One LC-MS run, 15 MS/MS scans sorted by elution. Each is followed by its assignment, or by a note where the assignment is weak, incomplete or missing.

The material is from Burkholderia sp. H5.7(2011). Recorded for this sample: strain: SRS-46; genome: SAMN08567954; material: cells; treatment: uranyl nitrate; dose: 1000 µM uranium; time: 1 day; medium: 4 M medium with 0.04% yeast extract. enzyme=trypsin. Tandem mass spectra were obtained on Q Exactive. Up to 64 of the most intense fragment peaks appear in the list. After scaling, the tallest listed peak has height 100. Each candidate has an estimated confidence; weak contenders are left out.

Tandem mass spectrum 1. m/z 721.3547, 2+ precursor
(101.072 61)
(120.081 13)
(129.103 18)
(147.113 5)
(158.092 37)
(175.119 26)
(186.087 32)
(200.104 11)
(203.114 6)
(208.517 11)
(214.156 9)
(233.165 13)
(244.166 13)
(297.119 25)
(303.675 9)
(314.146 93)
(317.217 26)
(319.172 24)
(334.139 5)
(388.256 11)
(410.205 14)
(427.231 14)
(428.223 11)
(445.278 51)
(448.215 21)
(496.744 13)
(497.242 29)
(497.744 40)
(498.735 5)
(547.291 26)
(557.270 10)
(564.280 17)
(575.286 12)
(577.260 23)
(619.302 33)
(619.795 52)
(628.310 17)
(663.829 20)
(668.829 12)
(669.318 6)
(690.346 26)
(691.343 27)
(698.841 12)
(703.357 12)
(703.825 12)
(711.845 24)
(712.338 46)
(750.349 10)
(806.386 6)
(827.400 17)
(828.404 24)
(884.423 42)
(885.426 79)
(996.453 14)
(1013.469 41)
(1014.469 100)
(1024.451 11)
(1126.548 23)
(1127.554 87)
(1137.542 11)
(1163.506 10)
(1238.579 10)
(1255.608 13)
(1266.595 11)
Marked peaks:
175.12,y1 +R
319.17,y3 +GS
448.22,y4 +E
577.26,y5 +E
690.35,y6 +L
827.40,y7 +H
884.42,y8 +G
1013.47,y9 +E
1126.55,y10 +I
186.09,b2 +NA
314.15,b3 +Q
427.23,b4 +I
750.35,b7 +EGH
496.74,b9^2+ +LE
619.30,y11-NH3^2+
297.12,b3-NH3
410.21,b4-NH3
158.09,a2
101.07,imm. Q
497.24,b9^2+ isotope
497.74,b9^2+ 2nd isotope
691.34,y6 isotope
828.40,y7 isotope
885.43,y8 isotope
1014.47,y9 isotope
1127.55,y10 isotope
Candidate sequences:
1. NAQIEGHLEEGSR selected as M+2 [0.99]
Calculated monoisotopic mass: 1438.6801 Da | Precursor neutral mass: 1440.695 Da (M+2 peak) | Stretches of unproven order: N1-A2, G11-S12

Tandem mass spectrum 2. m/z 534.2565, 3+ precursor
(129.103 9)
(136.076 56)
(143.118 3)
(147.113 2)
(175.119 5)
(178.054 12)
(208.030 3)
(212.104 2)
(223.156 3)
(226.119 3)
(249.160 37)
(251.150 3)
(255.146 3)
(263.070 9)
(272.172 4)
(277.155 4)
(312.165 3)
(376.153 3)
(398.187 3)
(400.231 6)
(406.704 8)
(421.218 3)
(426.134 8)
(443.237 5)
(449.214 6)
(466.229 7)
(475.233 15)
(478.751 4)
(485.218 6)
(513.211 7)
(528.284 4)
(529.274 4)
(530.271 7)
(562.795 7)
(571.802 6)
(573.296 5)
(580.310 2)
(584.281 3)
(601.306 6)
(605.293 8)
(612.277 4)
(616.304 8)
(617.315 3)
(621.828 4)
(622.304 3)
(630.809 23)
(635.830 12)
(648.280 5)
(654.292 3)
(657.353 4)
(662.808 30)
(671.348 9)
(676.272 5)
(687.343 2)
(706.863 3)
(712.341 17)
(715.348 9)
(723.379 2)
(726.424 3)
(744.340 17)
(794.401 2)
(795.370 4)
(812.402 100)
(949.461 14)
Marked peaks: no assignments
Candidate sequences: unknown
Precursor neutral mass: 1599.748 Da

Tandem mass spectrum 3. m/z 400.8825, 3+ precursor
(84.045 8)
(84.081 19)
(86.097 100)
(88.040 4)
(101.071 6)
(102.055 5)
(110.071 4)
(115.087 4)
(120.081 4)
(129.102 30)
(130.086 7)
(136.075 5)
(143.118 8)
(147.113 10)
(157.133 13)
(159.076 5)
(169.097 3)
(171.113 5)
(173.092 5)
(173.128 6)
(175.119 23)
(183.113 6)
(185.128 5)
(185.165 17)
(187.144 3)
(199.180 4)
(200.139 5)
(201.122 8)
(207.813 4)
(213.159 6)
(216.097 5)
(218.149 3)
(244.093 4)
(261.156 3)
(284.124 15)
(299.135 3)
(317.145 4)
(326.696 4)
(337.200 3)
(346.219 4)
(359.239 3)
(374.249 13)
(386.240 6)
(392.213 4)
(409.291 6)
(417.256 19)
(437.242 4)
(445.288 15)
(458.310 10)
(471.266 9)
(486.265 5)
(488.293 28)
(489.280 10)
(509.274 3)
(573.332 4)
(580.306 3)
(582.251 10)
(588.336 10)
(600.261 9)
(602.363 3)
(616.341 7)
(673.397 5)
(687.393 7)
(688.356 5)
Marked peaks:
175.12,y1 +R
346.22,y2 +K(carb)
417.26,y3 +A
488.29,y4 +A
216.10,b2 +QS
317.15,b3 +T
600.26,b6 +PAD
471.27,y4-NH3
299.14,b3-H2O
582.25,b6-H2O
101.07,a1
284.12,internal PAD
84.05,imm. Q-NH3
86.10,imm. L/I
88.04,imm. D
Candidate sequences:
1. QSTPADIAAK(carb)R [0.90]
Calculated monoisotopic mass: 1199.6258 Da | Precursor neutral mass: 1199.626 Da | Stretches of unproven order: Q1-S2, P4-D6

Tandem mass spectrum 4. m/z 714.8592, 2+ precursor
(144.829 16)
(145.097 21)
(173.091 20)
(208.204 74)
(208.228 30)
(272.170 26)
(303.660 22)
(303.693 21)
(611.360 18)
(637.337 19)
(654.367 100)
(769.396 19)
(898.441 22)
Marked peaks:
272.17,y2 +PR
654.37,y5 +PNK(carb)
769.40,y6 +D
898.44,y7 +E
173.09,b2 +TA
637.34,y5-NH3
145.10,a2
Candidate sequences:
1. TASASLEDPNK(carb)PR [0.35]
2. something unlisted [0.65]
Precursor neutral mass: 1427.704 Da

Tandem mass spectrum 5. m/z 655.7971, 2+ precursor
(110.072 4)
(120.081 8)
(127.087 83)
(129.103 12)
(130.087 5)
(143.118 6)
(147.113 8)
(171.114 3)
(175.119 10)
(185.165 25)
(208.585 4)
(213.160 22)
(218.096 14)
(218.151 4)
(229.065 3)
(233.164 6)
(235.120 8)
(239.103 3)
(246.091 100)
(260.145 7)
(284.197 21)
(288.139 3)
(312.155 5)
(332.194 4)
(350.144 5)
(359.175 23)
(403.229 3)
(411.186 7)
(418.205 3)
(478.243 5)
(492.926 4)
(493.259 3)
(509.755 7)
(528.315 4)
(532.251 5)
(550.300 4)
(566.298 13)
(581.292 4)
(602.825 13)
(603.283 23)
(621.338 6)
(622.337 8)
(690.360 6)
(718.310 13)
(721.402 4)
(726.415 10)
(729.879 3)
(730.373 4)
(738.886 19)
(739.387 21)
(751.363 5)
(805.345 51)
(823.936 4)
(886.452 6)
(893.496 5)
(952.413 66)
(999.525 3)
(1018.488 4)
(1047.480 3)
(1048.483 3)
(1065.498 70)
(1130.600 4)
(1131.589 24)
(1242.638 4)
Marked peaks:
175.12,y1 +R
418.21,y4 +GGE
532.25,y5 +N
603.28,y6 +A
718.31,y7 +D
805.35,y8 +S
952.41,y9 +F
1065.50,y10 +L
246.09,b2 +(carb)-AM
359.18,b3 +L
1047.48,y10-H2O
218.10,a2
120.08,imm. F
1048.48,y10-H2O isotope
Candidate sequences:
1. (carb)-AMLFSDANGGER [0.50]
2. something unlisted [0.50]
Precursor neutral mass: 1309.580 Da

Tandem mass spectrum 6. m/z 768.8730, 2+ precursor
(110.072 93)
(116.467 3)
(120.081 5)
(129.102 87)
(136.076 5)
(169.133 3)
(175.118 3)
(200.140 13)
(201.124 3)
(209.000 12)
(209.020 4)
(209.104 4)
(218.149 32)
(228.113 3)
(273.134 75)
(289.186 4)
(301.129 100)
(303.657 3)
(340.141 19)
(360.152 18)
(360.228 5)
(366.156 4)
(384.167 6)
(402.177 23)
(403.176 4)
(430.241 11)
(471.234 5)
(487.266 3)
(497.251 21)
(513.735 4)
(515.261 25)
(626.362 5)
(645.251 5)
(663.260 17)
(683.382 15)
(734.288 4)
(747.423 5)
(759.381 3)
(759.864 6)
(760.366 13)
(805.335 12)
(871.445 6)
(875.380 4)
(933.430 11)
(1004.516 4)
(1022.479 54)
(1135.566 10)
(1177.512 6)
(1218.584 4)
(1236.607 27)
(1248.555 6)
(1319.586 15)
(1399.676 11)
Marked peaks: no assignments
Candidate sequences: unassigned
Precursor neutral mass: 1535.731 Da

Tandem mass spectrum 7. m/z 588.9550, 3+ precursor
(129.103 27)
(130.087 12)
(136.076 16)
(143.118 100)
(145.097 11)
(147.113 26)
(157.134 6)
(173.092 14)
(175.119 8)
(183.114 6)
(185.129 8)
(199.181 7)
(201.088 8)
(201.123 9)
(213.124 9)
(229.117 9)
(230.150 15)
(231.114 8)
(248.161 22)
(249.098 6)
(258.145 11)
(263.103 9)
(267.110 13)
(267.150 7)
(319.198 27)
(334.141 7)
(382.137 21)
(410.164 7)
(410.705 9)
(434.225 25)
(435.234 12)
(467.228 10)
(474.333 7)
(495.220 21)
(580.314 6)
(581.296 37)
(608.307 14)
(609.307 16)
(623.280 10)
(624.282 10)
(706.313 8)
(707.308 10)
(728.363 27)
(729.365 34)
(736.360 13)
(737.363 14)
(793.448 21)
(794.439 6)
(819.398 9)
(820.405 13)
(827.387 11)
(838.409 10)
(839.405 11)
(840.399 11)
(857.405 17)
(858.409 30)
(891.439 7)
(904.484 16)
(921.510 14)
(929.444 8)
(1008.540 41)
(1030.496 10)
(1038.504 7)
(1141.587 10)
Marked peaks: no assignments
Candidate sequences: no reliable match
Precursor neutral mass: 1763.843 Da

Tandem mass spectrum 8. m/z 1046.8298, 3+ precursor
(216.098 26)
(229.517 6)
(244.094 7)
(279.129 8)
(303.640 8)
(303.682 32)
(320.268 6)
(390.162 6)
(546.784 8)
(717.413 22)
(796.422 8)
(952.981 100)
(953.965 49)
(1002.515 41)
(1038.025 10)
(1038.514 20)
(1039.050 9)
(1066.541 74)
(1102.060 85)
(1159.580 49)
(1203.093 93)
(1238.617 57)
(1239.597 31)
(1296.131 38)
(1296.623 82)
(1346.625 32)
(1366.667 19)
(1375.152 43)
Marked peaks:
717.41,y5
546.78,y8^2+ +PYD
796.42,y13^2+
952.98,y16^2+ +PSE
1002.52,y17^2+ +V
1038.03,y18^2+ +A
1203.09,y21^2+ +ASD(cam)
1296.13,y23^2+ +AD
1346.63,y24^2+ +T
1375.15,y25^2+ +G
390.16,b4
1366.67,y25-NH3^2+
244.09,b3-H2O
216.10,internal SQ
1296.62,y23^2+ isotope
Candidate sequences:
1. SSSQGTADASD(cam)AVPSEVTLGEPYDRSWLR [0.30]
2. something unlisted [0.70]
Precursor neutral mass: 3137.468 Da

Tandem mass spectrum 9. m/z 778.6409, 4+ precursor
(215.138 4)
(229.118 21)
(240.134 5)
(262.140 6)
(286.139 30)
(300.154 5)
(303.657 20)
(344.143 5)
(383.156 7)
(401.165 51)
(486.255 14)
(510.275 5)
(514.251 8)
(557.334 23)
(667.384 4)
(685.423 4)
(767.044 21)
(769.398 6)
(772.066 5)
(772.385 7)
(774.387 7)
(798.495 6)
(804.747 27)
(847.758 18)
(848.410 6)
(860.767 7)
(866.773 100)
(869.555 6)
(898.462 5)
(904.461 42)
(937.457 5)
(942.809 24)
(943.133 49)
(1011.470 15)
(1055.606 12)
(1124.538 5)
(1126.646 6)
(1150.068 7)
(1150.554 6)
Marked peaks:
262.14,y2 +DK
557.33,y5 +PVV
685.42,y6 +K
798.50,y7 +I
869.56,y8 +A
1150.07,y21^2+
767.04,y21^3+
804.75,y22^3+ +L
847.76,y23^3+ +E
866.77,y24^3+ +G
904.46,y25^3+ +L
942.81,y26^3+ +D
286.14,b3 +GDL
401.17,b4 +D
514.25,b5 +L
383.16,b4-H2O
486.26,a5
774.39,prec-NH3^4+
229.12,internal DL
300.15,internal LGE
344.14,internal DLD
Candidate sequences:
1. GDLDLGELN(deam)DDEKKAQEQAGDAIKPVVDK [0.40]
2. GDLDLGELNDDEKKAQEQ(deam)AGDAIKPVVDK [0.15]
3. GDLDLGELNDDEKKAQ(deam)EQAGDAIKPVVDK [0.15]
4. GDLDLGELNDDEKKAQEQAGDAIKPVVDK selected as M+1 [0.05]
5. something unlisted [0.25]
Precursor neutral mass: 3110.534 Da

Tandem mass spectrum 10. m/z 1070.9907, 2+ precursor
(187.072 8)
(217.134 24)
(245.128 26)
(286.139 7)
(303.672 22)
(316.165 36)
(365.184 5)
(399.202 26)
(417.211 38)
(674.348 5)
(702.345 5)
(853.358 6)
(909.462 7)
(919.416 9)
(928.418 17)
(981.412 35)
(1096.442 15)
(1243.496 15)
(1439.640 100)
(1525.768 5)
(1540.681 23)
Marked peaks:
853.36,y7
981.41,y9 +GA
1096.44,y10 +D
1243.50,y11 +F
1439.64,y13 +PV
1540.68,y14 +T
928.42,y17^2+ +PFA
187.07,b2 +EG
286.14,b3 +V
702.35,b7
919.42,y17-H2O^2+
365.18,b4-H2O
674.35,a7
217.13,internal PF-CO
245.13,internal PF
316.17,internal PFA
417.21,internal PFAT
Candidate sequences:
1. EGVPFATPVFDGATEEE(me)M(ox)GK [0.10]
2. EGVPFATPVFDGATE(me)EEM(ox)GK [0.10]
3. EGVPFATPVFDGATEE(me)EM(ox)GK [0.10]
4. something unlisted [0.70]
Precursor neutral mass: 2139.967 Da

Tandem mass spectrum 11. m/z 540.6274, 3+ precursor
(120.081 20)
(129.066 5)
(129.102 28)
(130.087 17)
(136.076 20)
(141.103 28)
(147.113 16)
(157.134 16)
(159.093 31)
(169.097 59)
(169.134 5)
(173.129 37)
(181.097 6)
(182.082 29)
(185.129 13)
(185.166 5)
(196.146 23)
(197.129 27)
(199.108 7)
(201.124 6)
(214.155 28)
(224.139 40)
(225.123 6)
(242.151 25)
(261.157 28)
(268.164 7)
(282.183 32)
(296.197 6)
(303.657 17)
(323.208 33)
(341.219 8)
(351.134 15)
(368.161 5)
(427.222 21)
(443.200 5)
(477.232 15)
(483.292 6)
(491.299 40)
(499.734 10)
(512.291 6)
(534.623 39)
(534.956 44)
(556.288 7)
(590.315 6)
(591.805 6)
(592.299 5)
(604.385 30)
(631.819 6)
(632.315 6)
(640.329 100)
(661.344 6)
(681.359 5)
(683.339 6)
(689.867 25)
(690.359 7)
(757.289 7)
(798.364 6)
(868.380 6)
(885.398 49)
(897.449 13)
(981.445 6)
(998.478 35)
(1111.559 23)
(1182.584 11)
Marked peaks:
147.11,y1 +K
261.16,y2 +N
477.23,y4 +SE
590.32,y5 +L
661.34,y6 +A
798.36,y7 +D(na)
885.40,y8 +S
443.20,y8^2+
998.48,y9 +L
499.73,y9^2+
1111.56,y10 +I
556.29,y10^2+
1182.58,y11 +A
591.81,y11^2+
640.33,y12^2+ +P
427.22,y12^3+
689.87,y13^2+ +V
242.15,b2 +QL
341.22,b3 +V
129.10,y1-H2O
130.09,y1-NH3
868.38,y8-NH3
981.45,y9-NH3
631.82,y12-NH3^2+
681.36,y13-NH3^2+
224.14,b2-H2O
225.12,b2-NH3
323.21,b3-H2O
491.30,b5-H2O
604.39,b6-H2O
214.16,a2
534.62,prec-H2O^3+
534.96,prec-NH3^3+
141.10,internal PA-CO
157.13,internal AI-CO
169.10,internal PA
169.13,internal VP-CO
173.13,internal LS-CO
185.13,internal AI
197.13,internal VP
201.12,internal LS
268.16,internal VPA
282.18,internal PAI
Candidate sequences:
1. QLVPAILSDALSENK with a sodium ion in place of a proton (+21.982 Da); the site is not settled [0.90]
Precursor neutral mass: 1618.860 Da

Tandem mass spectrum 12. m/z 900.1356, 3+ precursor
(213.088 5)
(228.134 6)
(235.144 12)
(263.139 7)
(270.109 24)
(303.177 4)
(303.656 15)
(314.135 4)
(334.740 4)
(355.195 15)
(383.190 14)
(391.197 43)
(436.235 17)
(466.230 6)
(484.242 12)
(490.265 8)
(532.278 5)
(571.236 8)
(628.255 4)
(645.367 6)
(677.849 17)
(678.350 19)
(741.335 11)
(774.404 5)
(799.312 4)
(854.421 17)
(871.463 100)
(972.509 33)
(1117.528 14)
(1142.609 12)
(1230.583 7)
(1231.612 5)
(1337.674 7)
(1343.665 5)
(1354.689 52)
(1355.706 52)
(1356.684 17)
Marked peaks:
303.18,y3 +GAR
532.28,y5 +TQ
645.37,y6 +L
1354.69,y13
677.85,y13^2+
263.14,b2 +YV
391.20,b3 +Q
490.27,b4 +V
1117.53,b10
1230.58,b11 +L
1343.67,b12 +L
1337.67,y13-NH3
235.14,a2
314.14,internal PTD
571.24,internal PTDEQ
628.26,internal PTDEQG
678.35,y13^2+ isotope
Candidate sequences:
1. YVQVPTDEQGLLPEGLTPDLTQGAR selected as M+1 [0.90]
Calculated monoisotopic mass: 2696.3657 Da | Precursor neutral mass: 2697.385 Da (M+1 peak) | Stretches of unproven order: Y1-V2, P5-G10, P13-D19, T21-Q22, G23-R25

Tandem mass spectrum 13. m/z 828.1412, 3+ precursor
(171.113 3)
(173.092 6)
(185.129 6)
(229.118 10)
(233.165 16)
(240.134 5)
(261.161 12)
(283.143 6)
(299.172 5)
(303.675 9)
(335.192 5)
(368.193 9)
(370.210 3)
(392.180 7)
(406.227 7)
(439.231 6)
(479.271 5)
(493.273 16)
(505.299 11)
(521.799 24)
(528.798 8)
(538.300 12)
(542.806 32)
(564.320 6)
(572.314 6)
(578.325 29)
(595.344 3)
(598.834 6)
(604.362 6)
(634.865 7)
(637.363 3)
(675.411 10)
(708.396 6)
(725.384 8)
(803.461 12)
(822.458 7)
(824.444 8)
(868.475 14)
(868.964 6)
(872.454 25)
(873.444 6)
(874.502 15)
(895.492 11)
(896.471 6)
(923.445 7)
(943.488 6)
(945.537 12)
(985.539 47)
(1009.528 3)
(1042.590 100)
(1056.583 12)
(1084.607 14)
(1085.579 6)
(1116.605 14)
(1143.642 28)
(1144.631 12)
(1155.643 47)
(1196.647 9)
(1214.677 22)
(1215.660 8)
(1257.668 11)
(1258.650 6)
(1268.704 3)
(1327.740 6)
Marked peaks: no assignments
Candidate sequences: unidentified
Precursor neutral mass: 2481.402 Da

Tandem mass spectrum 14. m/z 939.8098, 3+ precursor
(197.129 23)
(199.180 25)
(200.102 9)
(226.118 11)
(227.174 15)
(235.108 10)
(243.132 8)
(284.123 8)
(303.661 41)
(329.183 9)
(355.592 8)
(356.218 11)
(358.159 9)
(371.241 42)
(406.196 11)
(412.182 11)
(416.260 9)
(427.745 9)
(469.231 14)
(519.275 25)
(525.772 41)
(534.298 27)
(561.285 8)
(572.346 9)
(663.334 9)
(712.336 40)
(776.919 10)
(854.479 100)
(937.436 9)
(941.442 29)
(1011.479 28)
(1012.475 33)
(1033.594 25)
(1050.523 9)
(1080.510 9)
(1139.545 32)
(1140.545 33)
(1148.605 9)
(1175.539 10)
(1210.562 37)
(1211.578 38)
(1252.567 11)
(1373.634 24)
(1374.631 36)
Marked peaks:
371.24,y3 +PVR
534.30,y4 +Y
663.33,y5 +E
941.44,y7 +N(deam)Y
1012.48,y8 +A
1140.55,y9 +Q
1211.58,y10 +A
1374.63,y11 +Y
227.17,b2 +LL
356.22,b3 +E
519.28,b4 +Y
199.18,a2
284.12,internal PDA
406.20,internal LEY
412.18,internal PDAQ
Candidate sequences:
1. LLEYLVSPDAQTLYAQAN(deam)YEYPVR [0.85]
2. something unlisted [0.15]
Calculated monoisotopic mass: 2816.3909 Da | Precursor neutral mass: 2816.408 Da | Stretches of unproven order: L5-L13, N18-Y19, P22-R24

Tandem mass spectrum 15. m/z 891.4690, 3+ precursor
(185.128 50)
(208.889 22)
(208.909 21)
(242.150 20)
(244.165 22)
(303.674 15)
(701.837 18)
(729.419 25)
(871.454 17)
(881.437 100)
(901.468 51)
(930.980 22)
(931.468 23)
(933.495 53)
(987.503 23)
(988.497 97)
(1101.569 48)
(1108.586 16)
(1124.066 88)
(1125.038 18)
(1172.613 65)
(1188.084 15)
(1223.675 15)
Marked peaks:
729.42,y7
901.47,y9 +GD
988.50,y10 +S
1101.57,y11 +I
881.44,y18^2+
930.98,y19^2+ +V
987.50,y20^2+ +L
1124.07,y23^2+ +GSE
1188.08,y24^2+ +Q
185.13,b2 +LA
242.15,internal LQ
Candidate sequences:
1. LALQGSELVPGENAAVISGDALGELAR with a sodium ion in place of a proton (+21.982 Da) (unlocalised) [0.40]
2. something unlisted [0.60]
Precursor neutral mass: 2671.385 Da